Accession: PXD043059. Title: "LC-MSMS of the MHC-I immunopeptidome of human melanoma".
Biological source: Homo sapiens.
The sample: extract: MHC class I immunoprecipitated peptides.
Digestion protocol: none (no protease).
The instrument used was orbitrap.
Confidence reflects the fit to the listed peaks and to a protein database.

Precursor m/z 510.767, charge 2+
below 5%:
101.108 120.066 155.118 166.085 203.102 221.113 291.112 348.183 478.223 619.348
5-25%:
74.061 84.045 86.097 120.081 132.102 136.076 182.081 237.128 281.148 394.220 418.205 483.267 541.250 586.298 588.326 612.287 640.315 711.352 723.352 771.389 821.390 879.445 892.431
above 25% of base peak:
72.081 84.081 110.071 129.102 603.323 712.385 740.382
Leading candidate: KAANAFHVY
Estimated confidence: very strong, 99%
Theoretical neutral mass: 1019.5189 Da
Explained intensity: 65%
Bond coverage: 5 of 8
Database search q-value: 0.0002
Source protein: Sorting nexin-29 (SNX29, Q8TEQ0)
Neutral mass: 1019.519 Da
Fragment matches:
740.382  b7
110.071  H immonium
84.081  K-NH3 immonium
72.081  V immonium
603.323  b6
712.385  a7
136.076  Y immonium
723.352  b7-NH3
120.081  F immonium
182.081  y1
586.298  b6-NH3
418.205  y3
892.431  y8
821.390  y7
281.148  y2
101.108  a1